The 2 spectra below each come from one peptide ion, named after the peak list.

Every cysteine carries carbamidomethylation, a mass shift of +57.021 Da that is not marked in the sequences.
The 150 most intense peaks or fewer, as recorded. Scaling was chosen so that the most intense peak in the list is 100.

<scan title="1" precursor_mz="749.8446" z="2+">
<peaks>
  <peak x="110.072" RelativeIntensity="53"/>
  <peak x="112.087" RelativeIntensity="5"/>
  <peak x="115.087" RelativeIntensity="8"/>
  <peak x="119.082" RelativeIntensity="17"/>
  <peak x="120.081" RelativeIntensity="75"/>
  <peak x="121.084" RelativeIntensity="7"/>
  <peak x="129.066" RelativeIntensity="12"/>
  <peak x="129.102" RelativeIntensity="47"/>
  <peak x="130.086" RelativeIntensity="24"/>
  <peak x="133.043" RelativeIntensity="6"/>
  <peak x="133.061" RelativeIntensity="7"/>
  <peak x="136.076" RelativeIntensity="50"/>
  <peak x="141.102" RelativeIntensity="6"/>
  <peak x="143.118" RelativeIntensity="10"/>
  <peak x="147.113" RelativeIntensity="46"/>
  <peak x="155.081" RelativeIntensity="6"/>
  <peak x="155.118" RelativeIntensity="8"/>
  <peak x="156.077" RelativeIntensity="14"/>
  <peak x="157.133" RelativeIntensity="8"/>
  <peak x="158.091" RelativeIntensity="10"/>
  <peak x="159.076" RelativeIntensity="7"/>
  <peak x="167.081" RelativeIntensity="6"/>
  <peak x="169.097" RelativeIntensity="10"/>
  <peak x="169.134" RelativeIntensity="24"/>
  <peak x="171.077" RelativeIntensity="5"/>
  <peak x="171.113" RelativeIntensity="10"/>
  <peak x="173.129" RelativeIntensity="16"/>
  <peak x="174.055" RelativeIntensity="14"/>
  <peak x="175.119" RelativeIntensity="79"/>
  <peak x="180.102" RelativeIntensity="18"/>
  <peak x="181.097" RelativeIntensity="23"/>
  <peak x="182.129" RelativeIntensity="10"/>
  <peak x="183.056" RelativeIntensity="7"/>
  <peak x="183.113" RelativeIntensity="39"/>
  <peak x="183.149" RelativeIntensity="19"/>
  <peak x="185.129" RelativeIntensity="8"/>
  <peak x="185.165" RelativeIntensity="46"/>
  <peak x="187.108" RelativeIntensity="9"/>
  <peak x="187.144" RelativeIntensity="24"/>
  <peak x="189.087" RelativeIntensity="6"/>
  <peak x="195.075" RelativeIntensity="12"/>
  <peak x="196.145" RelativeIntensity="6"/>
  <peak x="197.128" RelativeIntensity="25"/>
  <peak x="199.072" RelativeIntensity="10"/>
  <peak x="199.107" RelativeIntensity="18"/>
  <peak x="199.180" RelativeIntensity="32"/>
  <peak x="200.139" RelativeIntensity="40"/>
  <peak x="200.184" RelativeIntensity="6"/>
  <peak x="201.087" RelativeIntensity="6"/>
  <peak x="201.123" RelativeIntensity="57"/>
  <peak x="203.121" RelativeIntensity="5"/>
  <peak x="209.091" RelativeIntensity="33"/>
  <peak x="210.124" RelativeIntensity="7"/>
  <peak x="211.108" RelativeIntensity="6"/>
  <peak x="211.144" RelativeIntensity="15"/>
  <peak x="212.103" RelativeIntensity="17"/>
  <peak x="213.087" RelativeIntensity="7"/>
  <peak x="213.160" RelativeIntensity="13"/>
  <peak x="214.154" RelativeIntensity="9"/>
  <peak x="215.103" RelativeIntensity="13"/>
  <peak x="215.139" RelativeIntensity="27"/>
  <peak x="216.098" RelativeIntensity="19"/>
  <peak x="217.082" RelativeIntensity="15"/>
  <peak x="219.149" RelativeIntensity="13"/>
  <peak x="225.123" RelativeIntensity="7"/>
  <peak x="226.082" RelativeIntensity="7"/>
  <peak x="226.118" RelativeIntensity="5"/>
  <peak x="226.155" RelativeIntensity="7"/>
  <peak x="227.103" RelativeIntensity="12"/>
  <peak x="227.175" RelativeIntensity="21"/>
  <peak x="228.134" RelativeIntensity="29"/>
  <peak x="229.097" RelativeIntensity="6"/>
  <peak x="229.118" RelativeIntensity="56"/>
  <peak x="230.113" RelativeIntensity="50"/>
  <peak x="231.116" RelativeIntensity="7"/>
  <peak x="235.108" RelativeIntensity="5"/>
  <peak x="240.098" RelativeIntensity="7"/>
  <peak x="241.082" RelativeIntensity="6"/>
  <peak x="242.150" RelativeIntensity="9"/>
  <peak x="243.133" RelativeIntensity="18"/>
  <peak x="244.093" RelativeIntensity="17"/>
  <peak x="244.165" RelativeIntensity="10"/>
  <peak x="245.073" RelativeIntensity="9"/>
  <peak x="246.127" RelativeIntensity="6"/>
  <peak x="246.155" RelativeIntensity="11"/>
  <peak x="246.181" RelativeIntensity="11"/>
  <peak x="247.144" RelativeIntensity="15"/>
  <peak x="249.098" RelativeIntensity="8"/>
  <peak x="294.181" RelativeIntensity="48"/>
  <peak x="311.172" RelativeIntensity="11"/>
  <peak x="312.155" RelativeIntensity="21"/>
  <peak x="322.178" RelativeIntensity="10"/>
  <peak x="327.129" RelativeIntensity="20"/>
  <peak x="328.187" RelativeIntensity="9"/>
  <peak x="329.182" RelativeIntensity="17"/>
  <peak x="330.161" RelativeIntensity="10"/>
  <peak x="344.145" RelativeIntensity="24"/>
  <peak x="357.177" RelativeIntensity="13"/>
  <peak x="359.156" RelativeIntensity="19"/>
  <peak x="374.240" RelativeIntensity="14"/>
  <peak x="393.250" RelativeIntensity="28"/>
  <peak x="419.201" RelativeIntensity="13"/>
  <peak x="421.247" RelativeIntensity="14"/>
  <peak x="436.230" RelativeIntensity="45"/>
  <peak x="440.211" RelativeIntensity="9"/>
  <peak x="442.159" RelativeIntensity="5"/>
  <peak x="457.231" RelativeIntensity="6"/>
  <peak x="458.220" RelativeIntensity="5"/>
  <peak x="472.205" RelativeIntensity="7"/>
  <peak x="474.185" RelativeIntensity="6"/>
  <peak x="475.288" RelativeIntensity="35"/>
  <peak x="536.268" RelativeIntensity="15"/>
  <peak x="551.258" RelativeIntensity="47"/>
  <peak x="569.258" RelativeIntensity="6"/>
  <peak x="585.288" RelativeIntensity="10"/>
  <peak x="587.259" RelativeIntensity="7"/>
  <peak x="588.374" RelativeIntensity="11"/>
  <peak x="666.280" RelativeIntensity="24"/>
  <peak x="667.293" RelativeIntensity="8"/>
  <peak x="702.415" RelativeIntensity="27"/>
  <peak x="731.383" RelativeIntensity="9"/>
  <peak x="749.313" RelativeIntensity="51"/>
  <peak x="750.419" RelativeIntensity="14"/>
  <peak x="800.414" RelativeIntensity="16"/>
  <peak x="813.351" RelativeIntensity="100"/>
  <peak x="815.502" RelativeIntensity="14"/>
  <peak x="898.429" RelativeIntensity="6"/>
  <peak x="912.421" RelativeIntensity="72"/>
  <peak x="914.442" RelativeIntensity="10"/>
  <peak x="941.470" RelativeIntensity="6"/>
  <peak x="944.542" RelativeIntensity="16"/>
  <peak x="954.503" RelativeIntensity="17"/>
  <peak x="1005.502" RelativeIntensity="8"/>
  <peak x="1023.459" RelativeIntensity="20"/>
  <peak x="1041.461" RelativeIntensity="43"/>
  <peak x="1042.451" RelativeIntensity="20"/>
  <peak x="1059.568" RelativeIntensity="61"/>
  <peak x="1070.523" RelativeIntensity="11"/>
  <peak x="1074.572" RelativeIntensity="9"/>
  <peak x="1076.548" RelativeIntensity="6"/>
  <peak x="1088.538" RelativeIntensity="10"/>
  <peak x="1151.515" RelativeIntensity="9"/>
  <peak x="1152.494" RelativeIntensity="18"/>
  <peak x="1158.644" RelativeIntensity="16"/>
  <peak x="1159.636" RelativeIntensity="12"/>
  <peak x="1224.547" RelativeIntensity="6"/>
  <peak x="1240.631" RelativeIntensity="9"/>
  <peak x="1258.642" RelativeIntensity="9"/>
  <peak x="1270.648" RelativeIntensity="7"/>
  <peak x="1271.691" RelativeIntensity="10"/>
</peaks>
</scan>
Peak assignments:
y6 813.35
y1 175.12
imm F 120.08
y7 912.42
a2 201.12
b2 229.12
y4 551.26
y3 436.23
y8 1041.46
y5 666.28
b3-H2O 312.16
y8-H2O 1023.46
internal-TQE 359.16
y9-NH3 1152.49
y3-NH3 419.20
internal-QEV 357.18
y2 246.16
y1-NH3 158.09
b3 330.16
b4-H2O 440.21
y9-H2O 1151.52
b5 587.26
imm F isotope 121.08
internal-DTQE 474.19
b5-H2O 569.26
b2-H2O 211.11
imm R-NH3 112.09
b4 458.22
Rank 1: LDTQEVFDDW(kyn)AR (good)
PTMs: oxidation to kynurenine on W10 | Backbone bonds with an ion: 10 of 11

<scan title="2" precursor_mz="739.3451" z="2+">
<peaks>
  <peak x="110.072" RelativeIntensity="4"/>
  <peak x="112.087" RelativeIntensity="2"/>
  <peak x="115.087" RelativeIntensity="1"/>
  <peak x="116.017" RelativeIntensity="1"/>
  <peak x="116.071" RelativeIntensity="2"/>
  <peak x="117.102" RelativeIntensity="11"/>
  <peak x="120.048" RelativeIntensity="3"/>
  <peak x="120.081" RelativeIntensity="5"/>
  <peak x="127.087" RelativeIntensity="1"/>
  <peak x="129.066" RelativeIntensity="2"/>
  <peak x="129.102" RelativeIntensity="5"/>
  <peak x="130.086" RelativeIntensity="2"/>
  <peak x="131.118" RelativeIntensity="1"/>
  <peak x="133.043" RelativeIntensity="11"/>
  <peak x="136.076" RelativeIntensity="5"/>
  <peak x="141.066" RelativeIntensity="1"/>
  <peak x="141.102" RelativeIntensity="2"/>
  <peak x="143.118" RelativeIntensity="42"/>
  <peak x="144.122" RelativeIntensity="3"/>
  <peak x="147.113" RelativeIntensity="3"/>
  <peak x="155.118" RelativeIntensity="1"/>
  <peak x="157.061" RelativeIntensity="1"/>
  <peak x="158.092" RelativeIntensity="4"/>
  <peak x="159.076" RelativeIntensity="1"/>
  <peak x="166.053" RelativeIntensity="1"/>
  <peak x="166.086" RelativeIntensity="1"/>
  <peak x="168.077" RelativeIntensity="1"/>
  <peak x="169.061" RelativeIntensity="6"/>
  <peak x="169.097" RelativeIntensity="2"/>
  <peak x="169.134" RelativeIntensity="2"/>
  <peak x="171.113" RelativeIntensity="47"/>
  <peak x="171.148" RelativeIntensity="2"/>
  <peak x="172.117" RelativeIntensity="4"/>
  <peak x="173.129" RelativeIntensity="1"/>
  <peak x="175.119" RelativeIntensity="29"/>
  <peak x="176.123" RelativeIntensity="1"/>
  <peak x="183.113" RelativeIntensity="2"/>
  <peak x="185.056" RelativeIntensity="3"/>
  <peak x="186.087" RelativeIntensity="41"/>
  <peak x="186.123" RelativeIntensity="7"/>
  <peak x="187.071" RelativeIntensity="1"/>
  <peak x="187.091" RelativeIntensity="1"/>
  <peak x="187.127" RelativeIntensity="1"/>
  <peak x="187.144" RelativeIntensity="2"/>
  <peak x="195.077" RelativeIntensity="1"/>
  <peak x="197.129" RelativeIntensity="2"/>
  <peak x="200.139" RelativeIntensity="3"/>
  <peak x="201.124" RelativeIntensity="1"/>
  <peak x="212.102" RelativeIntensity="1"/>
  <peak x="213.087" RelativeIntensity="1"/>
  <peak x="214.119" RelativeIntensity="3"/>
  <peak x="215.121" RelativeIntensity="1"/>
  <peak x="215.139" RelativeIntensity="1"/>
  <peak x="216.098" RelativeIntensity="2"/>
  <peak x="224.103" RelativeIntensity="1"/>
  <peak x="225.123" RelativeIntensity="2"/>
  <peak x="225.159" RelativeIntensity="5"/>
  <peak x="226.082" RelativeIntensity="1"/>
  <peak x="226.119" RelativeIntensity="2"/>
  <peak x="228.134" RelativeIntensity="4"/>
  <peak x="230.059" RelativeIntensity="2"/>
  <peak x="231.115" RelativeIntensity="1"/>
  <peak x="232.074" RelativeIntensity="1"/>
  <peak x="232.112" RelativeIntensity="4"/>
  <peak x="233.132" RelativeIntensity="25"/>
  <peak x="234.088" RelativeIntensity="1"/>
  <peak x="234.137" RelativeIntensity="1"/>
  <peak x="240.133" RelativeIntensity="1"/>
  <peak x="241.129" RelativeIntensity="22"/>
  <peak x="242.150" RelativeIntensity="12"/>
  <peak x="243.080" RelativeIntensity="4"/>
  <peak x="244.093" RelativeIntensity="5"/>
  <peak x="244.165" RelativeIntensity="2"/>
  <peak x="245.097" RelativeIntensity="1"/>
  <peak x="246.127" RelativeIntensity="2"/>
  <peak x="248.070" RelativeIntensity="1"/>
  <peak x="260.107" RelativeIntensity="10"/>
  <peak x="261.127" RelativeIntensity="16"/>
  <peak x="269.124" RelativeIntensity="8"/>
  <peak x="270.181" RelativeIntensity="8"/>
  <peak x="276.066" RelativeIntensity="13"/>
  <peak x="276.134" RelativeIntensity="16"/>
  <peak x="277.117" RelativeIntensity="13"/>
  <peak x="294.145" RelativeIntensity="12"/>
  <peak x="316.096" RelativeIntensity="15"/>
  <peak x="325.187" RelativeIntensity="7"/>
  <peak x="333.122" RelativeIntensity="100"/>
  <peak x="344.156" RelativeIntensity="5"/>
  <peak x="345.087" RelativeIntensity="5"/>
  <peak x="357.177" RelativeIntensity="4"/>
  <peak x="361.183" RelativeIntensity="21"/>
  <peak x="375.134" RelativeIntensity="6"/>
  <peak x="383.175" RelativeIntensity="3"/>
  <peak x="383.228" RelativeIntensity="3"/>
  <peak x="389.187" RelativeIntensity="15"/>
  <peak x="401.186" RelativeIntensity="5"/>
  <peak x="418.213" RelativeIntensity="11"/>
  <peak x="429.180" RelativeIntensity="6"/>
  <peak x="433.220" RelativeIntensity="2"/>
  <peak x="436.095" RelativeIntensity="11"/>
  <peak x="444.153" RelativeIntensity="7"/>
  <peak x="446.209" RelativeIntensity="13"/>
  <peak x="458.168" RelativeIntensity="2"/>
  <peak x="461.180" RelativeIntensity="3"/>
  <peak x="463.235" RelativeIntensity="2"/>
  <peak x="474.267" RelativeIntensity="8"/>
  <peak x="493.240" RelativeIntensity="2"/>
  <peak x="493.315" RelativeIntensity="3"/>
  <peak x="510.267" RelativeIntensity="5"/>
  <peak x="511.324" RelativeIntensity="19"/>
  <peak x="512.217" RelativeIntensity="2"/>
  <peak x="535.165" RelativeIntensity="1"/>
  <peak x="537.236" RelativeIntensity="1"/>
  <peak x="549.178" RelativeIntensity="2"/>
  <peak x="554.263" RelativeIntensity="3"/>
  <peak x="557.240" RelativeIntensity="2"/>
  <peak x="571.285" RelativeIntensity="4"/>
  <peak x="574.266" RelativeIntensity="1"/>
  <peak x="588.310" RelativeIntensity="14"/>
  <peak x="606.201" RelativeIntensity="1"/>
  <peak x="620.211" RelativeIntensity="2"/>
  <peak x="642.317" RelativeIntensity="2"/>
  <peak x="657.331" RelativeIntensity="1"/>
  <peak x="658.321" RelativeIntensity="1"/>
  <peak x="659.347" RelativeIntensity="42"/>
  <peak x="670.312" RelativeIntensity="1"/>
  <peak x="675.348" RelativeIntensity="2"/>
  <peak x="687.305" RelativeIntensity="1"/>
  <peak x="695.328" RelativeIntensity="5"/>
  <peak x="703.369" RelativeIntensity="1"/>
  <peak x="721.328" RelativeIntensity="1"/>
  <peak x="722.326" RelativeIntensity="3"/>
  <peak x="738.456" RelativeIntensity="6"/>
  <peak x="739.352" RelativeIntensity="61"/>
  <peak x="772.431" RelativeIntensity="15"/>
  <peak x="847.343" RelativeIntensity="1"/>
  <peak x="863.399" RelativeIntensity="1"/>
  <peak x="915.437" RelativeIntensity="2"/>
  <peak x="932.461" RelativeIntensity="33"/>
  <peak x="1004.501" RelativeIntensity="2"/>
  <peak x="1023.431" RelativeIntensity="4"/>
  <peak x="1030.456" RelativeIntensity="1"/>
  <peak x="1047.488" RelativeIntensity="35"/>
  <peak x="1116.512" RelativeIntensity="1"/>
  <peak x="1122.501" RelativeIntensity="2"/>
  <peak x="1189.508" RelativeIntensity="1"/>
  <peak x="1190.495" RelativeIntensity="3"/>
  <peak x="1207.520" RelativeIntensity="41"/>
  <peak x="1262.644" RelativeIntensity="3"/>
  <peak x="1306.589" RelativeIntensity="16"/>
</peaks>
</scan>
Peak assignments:
b2 171.11
a2 143.12
y6 659.35
y10 1207.52
y9 1047.49
y8 932.46
y1 175.12
y3 361.18
y11 1306.59
y7 772.43
y5 588.31
imm C(cam) 133.04
internal-CDC 436.10
b3 270.18
y4 474.27
internal-VCD 375.13
y3-NH3 344.16
y1-NH3 158.09
b2 isotope 172.12
y5-NH3 571.29
y10-NH3 1190.50
a2 isotope 144.12
y8-NH3 915.44
y6-NH3 642.32
internal-CDCI 549.18
imm R-NH3 112.09
y1 isotope 176.12
internal-VCDC 535.17
y9-NH3 1030.46
b10 1116.51
y10-H2O 1189.51
Rank 1: AVVCDCIANIGER isolated at M+1 (good)
PTMs: only the fixed ones | Backbone bonds with an ion: 10 of 12

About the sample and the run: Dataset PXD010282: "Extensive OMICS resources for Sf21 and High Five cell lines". The study covers Spodoptera frugiperda and Trichoplusia ni. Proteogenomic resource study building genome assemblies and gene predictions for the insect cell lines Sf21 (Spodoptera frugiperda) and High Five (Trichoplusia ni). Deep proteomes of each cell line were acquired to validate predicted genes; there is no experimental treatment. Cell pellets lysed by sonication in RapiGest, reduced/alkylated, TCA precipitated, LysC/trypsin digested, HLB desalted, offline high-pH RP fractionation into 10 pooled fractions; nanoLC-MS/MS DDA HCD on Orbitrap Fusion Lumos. For digestion, trypsin was used. Peaks come from MaxQuant's processed lists, in which most multiply charged fragments are given as 1+.